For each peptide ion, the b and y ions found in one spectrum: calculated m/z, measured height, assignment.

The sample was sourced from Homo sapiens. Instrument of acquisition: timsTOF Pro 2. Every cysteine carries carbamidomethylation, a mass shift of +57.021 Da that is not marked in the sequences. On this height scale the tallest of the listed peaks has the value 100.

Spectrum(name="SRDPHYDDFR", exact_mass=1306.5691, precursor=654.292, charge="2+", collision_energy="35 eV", peak_mz=np.array([1133.465, 986.396, 949.416, 871.369, 715.305, 437.214, 359.167, 322.187]), intensity=np.array([35, 33, 64, 35, 13, 41, 27, 100]), ann=["b9", "b8", "y7", "b7", "y5", "y3", "b3", "y2"])

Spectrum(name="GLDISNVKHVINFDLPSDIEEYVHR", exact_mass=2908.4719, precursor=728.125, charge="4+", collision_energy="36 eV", peak_mz=np.array([1619.770, 1357.675, 1244.591, 1147.538, 1104.071, 1063.589, 1060.506, 1042.016, 1039.549, 983.007, 945.479, 925.494, 923.952, 881.978, 867.410, 833.452, 832.395, 810.389, 776.910, 719.396, 703.352, 699.367, 679.341, 645.862, 622.799, 600.299, 588.840, 574.310, 532.298, 530.757, 486.256, 482.764, 416.701, 414.235, 411.246, 399.224, 286.140]), intensity=np.array([33, 18, 25, 49, 38, 69, 16, 59, 21, 54, 15, 54, 39, 59, 45, 59, 69, 100, 62, 51, 58, 34, 78, 46, 66, 28, 47, 38, 63, 47, 31, 25, 30, 28, 29, 44, 66]), ann=["y13", "y11", "y10", "y9", "b20^2", "b10", "y8", "y17^2", "b19^2", "b18^2", "y7", "b17^2", "y15^2", "b16^2", "y14^2", "b15^2", "y6", "y13^2", "b14^2", "b13^2", "y5", "b7", "y11^2", "b12^2", "y10^2", "b6", "b11^2", "y4", "b10^2", "y8^2", "b5", "b9^2", "y6^2", "b8^2", "y3", "b4", "b3"])

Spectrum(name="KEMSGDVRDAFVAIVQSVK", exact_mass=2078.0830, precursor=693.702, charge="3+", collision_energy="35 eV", peak_mz=np.array([1061.635, 990.598, 976.001, 911.480, 873.946, 845.960, 843.530, 760.382, 744.461, 716.420, 703.840, 648.266, 560.340, 545.253, 533.239, 452.221]), intensity=np.array([4, 25, 27, 33, 28, 35, 17, 39, 34, 100, 56, 63, 65, 33, 24, 36]), ann=["y10", "y9", "y18^2", "y17^2", "b16^2", "y16^2", "y8", "b14^2", "y7", "y13^2", "b13^2", "b6", "y5", "b10^2", "b5", "b8^2"])

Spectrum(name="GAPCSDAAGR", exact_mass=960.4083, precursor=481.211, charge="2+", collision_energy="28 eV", peak_mz=np.array([833.357, 736.304, 730.282, 659.245, 576.274, 489.242, 374.215, 226.119]), intensity=np.array([32, 100, 7, 21, 68, 31, 16, 22]), ann=["y8", "y7", "b8", "b7", "y6", "y5", "y4", "b3"])

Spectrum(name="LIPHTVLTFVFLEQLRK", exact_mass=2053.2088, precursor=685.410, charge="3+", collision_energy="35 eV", peak_mz=np.array([1280.736, 933.552, 914.528, 797.472, 786.483, 673.399, 562.335, 393.745]), intensity=np.array([25, 43, 94, 79, 70, 100, 100, 58]), ann=["y10", "y7", "y15^2", "y13^2", "y6", "y5", "b5", "y6^2"])

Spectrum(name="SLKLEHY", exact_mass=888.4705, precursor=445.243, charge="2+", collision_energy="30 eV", peak_mz=np.array([802.446, 708.404, 689.362, 571.345, 561.267, 448.183, 442.302, 319.140]), intensity=np.array([31, 35, 100, 52, 28, 27, 46, 75]), ann=["y6", "b6", "y5", "b5", "y4", "y3", "b4", "y2"])

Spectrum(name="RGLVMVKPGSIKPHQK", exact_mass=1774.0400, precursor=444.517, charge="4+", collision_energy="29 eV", peak_mz=np.array([1025.592, 991.568, 894.516, 837.494, 784.486, 675.390, 656.391, 637.378, 569.842, 560.335, 557.323, 513.300, 509.283, 496.288, 447.761, 441.273, 426.282, 419.251, 412.230, 327.214, 319.193, 275.171]), intensity=np.array([38, 81, 39, 28, 51, 79, 100, 61, 88, 55, 85, 22, 73, 72, 68, 6, 59, 38, 58, 64, 60, 62]), ann=["b10", "y9", "y8", "y7", "b7", "y12^2", "b6", "y5", "b11^2", "y10^2", "b5", "b10^2", "y4", "y9^2", "y8^2", "b8^2", "b4", "y7^2", "y3", "b3", "y5^2", "y2"])

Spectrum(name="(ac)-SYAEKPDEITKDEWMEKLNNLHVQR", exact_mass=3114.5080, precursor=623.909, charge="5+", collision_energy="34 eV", peak_mz=np.array([1250.696, 1199.595, 1121.654, 1075.494, 1021.018, 993.559, 962.410, 933.417, 906.446, 880.475, 833.368, 784.412, 766.432, 691.372, 652.389, 625.852, 539.305, 538.251, 497.283, 493.193, 440.741, 402.246, 364.150]), intensity=np.array([43, 36, 28, 28, 38, 56, 31, 100, 76, 38, 41, 58, 28, 17, 41, 58, 40, 69, 54, 15, 65, 64, 33]), ann=["y10", "y19^2", "y9", "b9", "y16^2", "y8", "b8", "b15^2", "y14^2", "y7", "b7", "y12^2", "y6", "y11^2", "y5", "y10^2", "y4", "b9^2", "y8^2", "b4", "y7^2", "y3", "b3"])

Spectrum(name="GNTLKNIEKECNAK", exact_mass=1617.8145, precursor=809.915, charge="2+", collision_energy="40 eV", peak_mz=np.array([1287.636, 1233.626, 1127.605, 1105.531, 991.488, 878.404, 870.468, 749.361, 741.425, 628.341, 621.266, 514.298, 386.203]), intensity=np.array([11, 90, 73, 60, 64, 93, 64, 65, 58, 41, 100, 63, 95]), ann=["b11", "y10", "b10", "y9", "y8", "y7", "b8", "y6", "b7", "b6", "y5", "b5", "b4"])

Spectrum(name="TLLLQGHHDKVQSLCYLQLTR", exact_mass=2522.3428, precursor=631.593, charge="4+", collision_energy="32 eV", peak_mz=np.array([1153.603, 1066.571, 1042.029, 977.999, 953.487, 880.959, 865.954, 793.457, 785.939, 763.446, 729.397, 630.393, 517.309, 389.251, 382.227, 276.167]), intensity=np.array([23, 57, 96, 75, 45, 47, 76, 100, 91, 50, 95, 44, 79, 47, 49, 26]), ann=["y9", "y8", "y17^2", "y16^2", "y7", "y14^2", "b15^2", "y6", "b14^2", "b7", "b13^2", "y5", "y4", "y3", "b7^2", "y2"])

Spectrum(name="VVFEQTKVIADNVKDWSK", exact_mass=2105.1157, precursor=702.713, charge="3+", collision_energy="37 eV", peak_mz=np.array([1503.817, 1274.674, 1175.605, 1115.646, 1062.521, 1044.609, 1004.031, 991.484, 954.497, 936.996, 931.525, 880.963, 876.457, 843.957, 832.456, 816.441, 762.414, 752.412, 704.361, 701.888, 672.862, 663.346, 603.314, 588.306, 535.251, 531.764, 496.246, 475.255, 438.732, 420.224, 346.213]), intensity=np.array([38, 17, 36, 38, 36, 19, 23, 12, 89, 38, 31, 41, 51, 31, 35, 48, 13, 41, 23, 50, 46, 100, 6, 44, 39, 77, 42, 36, 50, 17, 53]), ann=["y13", "y11", "y10", "b10", "y9", "b9", "y17^2", "y8", "y16^2", "b16^2", "b8", "y15^2", "y7", "b15^2", "b7", "y14^2", "y6", "y13^2", "b6", "y12^2", "b12^2", "y5", "b5", "y10^2", "y4", "y9^2", "y8^2", "b4", "y7^2", "y3", "b3"])